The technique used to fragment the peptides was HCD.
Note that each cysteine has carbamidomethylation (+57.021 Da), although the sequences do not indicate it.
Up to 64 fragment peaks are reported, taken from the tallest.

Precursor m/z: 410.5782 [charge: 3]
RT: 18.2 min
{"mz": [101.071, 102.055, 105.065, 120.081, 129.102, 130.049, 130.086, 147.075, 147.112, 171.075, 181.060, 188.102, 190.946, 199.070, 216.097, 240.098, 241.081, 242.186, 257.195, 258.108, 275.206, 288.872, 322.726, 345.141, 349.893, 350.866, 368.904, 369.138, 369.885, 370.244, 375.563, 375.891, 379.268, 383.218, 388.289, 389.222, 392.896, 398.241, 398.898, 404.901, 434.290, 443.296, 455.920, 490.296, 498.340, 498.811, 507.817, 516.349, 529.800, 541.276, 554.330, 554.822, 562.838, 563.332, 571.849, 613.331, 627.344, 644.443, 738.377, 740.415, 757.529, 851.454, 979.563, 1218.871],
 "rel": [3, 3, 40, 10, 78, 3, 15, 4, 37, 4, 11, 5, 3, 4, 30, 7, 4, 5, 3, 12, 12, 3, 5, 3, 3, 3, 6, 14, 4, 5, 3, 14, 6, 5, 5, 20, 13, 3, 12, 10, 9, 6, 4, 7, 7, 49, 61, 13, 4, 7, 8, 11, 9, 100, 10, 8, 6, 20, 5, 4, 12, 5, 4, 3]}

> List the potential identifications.
SQEQIKQIKK
Conf.: very strong

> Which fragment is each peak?
101.071 Q immonium, 102.055 E immonium, 129.102 y1-H2O, 130.086 y1-NH3, 147.112 y1, 188.102 a2, 199.070 b2-NH3, 216.097 b2, 240.098 int QE-H2O, 242.186 int IK, 257.195 y2-H2O, 258.108 int QE, 275.206 y2, 322.726 y5^2, 345.141 b3, 370.244 int QIK, 379.268 y6^2, 388.289 y3, 404.901 prec-NH3^3, 443.296 y7^2, 498.340 y4-H2O, 498.811 y8-H2O^2, 507.817 y8^2, 516.349 y4, 562.838 y9-H2O^2, 563.332 y9-NH3^2, 571.849 y9^2, 644.443 y5, 757.529 y6